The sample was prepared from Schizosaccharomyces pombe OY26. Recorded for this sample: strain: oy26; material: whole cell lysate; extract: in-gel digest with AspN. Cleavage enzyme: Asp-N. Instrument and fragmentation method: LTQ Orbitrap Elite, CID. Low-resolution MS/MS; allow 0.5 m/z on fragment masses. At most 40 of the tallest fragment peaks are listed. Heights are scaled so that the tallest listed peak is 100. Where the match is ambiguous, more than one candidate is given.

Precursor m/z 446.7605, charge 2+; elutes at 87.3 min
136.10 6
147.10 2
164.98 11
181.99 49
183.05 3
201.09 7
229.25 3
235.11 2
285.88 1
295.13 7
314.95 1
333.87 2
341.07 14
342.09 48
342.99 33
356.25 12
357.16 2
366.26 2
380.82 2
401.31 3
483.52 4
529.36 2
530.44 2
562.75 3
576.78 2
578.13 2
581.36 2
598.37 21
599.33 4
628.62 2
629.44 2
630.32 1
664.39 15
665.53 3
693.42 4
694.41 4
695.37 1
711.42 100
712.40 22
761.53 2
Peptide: DLKQLIY
ID confidence: fairly high, 95%
Modified residues: none
Elemental formula: C42H69N9O12
Precursor mass error: -0.1 ppm
Species: Schizosaccharomyces pombe
Residues whose order the peaks leave open: D1-L2, K3-L5
Identified fragments: 136.10 [Y immonium], 164.98 [y1-NH3+], 181.99 [y1+], 201.09 [a2+], 229.25 [b2+], 295.13 [y2+], 356.25 [b6++], 598.37 [b5+], 599.33 [b5+ isotope], 664.39 [y5+], 665.53 [y5+ isotope], 693.42 [b6-H2O+], 711.42 [b6+], 712.40 [b6+ isotope]